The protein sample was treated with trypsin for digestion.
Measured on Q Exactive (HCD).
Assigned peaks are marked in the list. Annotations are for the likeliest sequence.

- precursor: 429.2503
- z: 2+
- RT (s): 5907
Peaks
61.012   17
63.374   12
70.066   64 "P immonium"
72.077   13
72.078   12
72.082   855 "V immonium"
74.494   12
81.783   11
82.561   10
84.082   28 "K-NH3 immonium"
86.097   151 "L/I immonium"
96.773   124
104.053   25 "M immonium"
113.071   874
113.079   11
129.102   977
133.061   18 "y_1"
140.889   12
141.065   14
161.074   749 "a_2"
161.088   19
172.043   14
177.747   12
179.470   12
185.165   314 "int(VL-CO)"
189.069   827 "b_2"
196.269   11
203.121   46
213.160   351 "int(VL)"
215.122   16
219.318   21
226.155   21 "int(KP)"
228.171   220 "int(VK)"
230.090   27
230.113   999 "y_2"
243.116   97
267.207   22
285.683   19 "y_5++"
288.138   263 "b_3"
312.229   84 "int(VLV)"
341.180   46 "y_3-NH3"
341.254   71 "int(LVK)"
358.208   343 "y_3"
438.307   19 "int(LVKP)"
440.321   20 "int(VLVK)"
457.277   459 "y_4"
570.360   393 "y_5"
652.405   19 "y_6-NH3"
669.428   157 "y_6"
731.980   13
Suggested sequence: GMVLVKPN
Estimated confidence: high
Mods: none | Precursor mass error: +2.3 ppm | Backbone bonds with an ion: 6 of 7 | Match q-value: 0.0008 | Termini: one end was not made by the enzyme | Order not fixed by the main ion series: G1-M2